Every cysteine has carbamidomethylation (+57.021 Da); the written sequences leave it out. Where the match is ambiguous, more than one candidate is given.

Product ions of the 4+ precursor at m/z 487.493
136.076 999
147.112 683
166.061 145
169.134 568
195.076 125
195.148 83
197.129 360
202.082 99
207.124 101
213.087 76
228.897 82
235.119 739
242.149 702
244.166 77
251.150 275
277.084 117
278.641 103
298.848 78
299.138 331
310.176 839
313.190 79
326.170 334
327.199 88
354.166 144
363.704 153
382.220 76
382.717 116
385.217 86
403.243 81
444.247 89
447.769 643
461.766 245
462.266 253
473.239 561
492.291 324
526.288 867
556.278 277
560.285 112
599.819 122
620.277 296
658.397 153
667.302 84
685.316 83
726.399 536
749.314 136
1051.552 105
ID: LQLHPHPVEFEM(ox)YYK
Estimated confidence: 99%
Modifications: oxidation on M12; Chemical formula: C92H131N21O24S; Explained intensity: 78%; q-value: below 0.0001; Observed mass: 1945.943 Da; Order taken from the database: L1-Q2, L3-H4, P5-H6, P7-V8
Peak annotations:
ion	m/z
y1	147.112
y2	310.176
y3	473.239
y4	620.277
y5	749.314
b2	242.149
b4	492.291
b6	726.399
b6++	363.704
b8++	461.766
b9	1051.552
b9++	526.288
b10++	599.819
y4-CH4SO	556.278
y5-CH4SO	685.316
PV-CO internal	169.134
PV internal	197.129
HP-CO internal	207.124
HP internal	235.119
LH internal	251.150
EM(ox) internal	277.084
PVE internal	326.170
PHPVE internal	560.285
imm Y	136.076
b8++ isotope	462.266

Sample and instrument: The material is from Caulobacter vibrioides. Sample details: strain: NA1000 derivative; material: cells; extract: anti-FLAG co-immunoprecipitation after formaldehyde crosslinking. The proteins had been digested by trypsin. Spectra were acquired by HCD fragmentation; the instrument was Q Exactive Plus.